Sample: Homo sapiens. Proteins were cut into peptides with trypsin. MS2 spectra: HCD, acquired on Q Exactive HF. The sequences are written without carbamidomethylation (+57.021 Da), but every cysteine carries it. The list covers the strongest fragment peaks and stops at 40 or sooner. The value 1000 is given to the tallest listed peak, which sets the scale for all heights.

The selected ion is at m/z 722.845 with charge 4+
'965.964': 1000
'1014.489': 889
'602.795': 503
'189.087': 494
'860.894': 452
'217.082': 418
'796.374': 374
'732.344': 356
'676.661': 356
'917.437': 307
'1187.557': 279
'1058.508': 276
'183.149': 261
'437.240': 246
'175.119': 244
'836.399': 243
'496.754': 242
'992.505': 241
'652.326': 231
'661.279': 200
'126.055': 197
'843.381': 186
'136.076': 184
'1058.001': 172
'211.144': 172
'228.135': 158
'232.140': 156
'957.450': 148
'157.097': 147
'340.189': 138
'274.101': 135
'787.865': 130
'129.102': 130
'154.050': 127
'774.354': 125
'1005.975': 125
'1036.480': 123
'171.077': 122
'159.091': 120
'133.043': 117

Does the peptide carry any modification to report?
No, nothing to report.

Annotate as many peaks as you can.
[(965.964, "y16^2"), (1014.489, "y17^2"), (602.795, "y10^2"), (189.087, "a2"), (860.894, "y14^2"), (217.082, "b2"), (796.374, "y13^2"), (732.344, "y12^2"), (676.661, "y17^3"), (917.437, "y15^2"), (1187.557, "y10-NH3"), (1058.508, "y18^2 M+1"), (183.149, "int PL-CO"), (437.240, "int PPLE"), (175.119, "y1"), (836.399, "y7"), (496.754, "y8^2"), (992.505, "y8"), (652.326, "y11^2"), (661.279, "b7"), (843.381, "b9-H2O"), (136.076, "imm. Y"), (1058.001, "y18^2"), (211.144, "int PL"), (228.135, "int NL"), (232.140, "y2"), (957.450, "y16-NH3^2"), (340.189, "int PLE"), (274.101, "b3"), (787.865, "y13-NH3^2"), (1005.975, "y17-NH3^2"), (133.043, "imm. C(cam)")]

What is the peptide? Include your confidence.
SEGSSVNLSPPLEQCVPDRGQQYQGR (99%)

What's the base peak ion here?
At m/z 965.964 the ion is y16^2, which denotes the last 16 residues (PLEQCVPDRGQQYQGR), charge 2+.

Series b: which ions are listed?
b2, b3 and b7.

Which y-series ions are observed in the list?
y1, y2, y7, y8, y10, y11, y12, y13, y14, y15, y16, y17 and y18.